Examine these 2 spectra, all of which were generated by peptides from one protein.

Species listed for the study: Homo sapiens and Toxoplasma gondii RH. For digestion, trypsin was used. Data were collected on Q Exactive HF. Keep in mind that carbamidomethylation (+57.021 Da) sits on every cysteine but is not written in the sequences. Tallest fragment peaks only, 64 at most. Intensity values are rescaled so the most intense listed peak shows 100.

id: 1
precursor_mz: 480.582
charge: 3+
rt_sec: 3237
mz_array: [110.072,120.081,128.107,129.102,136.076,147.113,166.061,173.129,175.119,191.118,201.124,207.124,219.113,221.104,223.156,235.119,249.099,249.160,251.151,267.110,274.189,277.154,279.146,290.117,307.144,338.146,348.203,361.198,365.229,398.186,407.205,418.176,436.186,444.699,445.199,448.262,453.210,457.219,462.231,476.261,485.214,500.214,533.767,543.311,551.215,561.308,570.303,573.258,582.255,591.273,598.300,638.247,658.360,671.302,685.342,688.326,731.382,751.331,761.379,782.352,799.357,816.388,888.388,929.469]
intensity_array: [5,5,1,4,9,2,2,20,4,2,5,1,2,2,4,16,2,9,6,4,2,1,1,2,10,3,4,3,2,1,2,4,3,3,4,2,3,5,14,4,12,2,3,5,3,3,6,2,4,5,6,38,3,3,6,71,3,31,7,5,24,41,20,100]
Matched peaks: y1 +R = 175.119 | y4 +SAE = 462.231 | y5 +E = 591.273 | y6 +P = 688.326 | y7 +Q = 816.388 | y8 +L = 929.469 | y9^2+ +H = 533.767 | b2 +IY = 277.154 | y5-H2O = 573.258 | y6-NH3 = 671.302 | y7-NH3 = 799.357 | a2 = 249.160 | int(PH-CO) = 207.124 | int(HL-CO) = 223.156 | int(PH) = 235.119 | int(HL) = 251.151 | int(PHL) = 348.203 | int(PHLQ) = 476.261 | imm. H = 110.072 | imm. Y = 136.076
Candidate sequences:
1) IYPHLQPESAER	0.99

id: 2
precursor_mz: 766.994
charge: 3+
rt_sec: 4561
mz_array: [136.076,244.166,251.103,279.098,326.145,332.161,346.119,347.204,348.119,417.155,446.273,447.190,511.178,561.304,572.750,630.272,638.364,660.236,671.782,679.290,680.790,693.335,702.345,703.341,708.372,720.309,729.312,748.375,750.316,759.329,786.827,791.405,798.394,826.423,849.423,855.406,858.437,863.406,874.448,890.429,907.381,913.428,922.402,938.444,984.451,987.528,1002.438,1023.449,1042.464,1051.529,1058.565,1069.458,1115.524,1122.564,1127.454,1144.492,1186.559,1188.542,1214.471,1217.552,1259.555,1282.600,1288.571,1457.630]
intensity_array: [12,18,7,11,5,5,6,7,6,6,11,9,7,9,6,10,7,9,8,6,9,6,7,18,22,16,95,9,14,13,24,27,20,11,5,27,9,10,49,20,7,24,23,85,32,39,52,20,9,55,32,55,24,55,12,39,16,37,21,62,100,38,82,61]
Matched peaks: y2 +PK = 244.166 | y6 = 638.364 | y7 +C = 798.394 | y8 +D = 913.428 | y9 +A = 984.451 | y10 +C = 1144.492 | y10^2+ = 572.750 | y11^2+ +D = 630.272 | y12^2+ +T = 680.790 | y13 +P = 1457.630 | y13^2+ = 729.312 | y14^2+ +D = 786.827 | b2 +YD = 279.098 | y10-NH3 = 1127.454 | y12-H2O^2+ = 671.782 | y13-H2O^2+ = 720.309 | y18-NH3^2+ = 1002.438 | b4-H2O = 511.178 | a2 = 251.103 | int(PTDCAD) = 660.236 | imm. Y = 136.076
Candidate sequences:
1) YDYSVVDPTDCADCHLGSPK	0.99

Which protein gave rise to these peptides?
Tsp1 domain TSP12 (Precursor),related protein (BN1205_109500, V5BDH0, Toxoplasma gondii).

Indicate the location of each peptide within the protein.
IYPHLQPESAER (1015-1026), YDYSVVDPTDCADCHLGSPK (1092-1111).

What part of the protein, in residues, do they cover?
32 of its 1329 residues (2%).